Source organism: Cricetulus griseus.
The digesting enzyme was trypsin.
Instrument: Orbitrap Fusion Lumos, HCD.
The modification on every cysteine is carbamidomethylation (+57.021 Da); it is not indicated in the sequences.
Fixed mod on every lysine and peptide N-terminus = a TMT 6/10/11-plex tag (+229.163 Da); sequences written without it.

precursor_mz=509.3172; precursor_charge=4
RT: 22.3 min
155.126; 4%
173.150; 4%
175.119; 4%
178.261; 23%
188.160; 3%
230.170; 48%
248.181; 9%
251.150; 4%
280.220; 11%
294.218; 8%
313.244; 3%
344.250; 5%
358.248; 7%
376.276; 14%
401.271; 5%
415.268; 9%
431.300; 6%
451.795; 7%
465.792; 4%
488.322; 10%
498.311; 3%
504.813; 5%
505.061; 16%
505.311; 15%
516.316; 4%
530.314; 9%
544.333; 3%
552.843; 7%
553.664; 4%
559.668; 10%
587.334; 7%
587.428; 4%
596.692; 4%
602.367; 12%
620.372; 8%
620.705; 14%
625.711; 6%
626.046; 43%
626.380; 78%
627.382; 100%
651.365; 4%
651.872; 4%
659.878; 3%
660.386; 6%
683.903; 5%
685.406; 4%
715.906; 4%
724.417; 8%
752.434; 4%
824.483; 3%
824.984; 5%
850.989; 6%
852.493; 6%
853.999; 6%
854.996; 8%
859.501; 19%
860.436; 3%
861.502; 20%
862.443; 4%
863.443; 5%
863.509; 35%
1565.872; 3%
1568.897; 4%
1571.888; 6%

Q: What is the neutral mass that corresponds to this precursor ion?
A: 2033.240 Da, which is the difference m/z − 1.00728 multiplied by 4.

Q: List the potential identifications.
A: KQNTENQKK
Reliability: 0.99
Not ruled out: none

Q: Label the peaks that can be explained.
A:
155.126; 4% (?)
173.150; 4% (?)
175.119; 4% (?)
178.261; 23% (?)
188.160; 3% (?)
230.170; 48% (whole tag)
248.181; 9% (?)
251.150; 4% (?)
280.220; 11% (?)
294.218; 8% (b1++)
313.244; 3% (?)
344.250; 5% (?)
358.248; 7% (b2++)
376.276; 14% (y1)
401.271; 5% (?)
415.268; 9% (b3++)
431.300; 6% (y3++)
451.795; 7% (?)
465.792; 4% (b4++)
488.322; 10% (y4++)
498.311; 3% (?)
504.813; 5% (precursor-H2O++++)
505.061; 16% (precursor-NH3++++)
505.311; 15% (precursor-NH3++++ iso1)
516.316; 4% (?)
530.314; 9% (b5++)
544.333; 3% (y5-NH3++)
552.843; 7% (y5++)
553.664; 4% (b8+++)
559.668; 10% (?)
587.334; 7% (b6++)
587.428; 4% (b1)
596.692; 4% (?)
602.367; 12% (?)
620.372; 8% (?)
620.705; 14% (?)
625.711; 6% (?)
626.046; 43% (?)
626.380; 78% (?)
627.382; 100% (?)
651.365; 4% (b7++)
651.872; 4% (y7-NH3++)
659.878; 3% (?)
660.386; 6% (y7++)
683.903; 5% (?)
685.406; 4% (?)
715.906; 4% (y8-NH3++)
724.417; 8% (y8++)
752.434; 4% (?)
824.483; 3% (?)
824.984; 5% (?)
850.989; 6% (?)
852.493; 6% (?)
853.999; 6% (?)
854.996; 8% (?)
859.501; 19% (?)
860.436; 3% (?)
861.502; 20% (?)
862.443; 4% (?)
863.443; 5% (?)
863.509; 35% (?)
1565.872; 3% (?)
1568.897; 4% (?)
1571.888; 6% (?)

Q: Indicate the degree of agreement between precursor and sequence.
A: Theoretical m/z 509.3174; mass error -0.4 ppm.

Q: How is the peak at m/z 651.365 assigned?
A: Ion b7++ is the peak at m/z 651.365: the first 7 residues (KQNTENQ), charge 2+.

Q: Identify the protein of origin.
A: Rho GTPase-activating protein 18 (LOC103158731, A0A8C2LG22), residues 538 to 546 (not unique: other genes encoding it, 1).

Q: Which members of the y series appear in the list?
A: y1, y3, y4, y5, y7 and y8.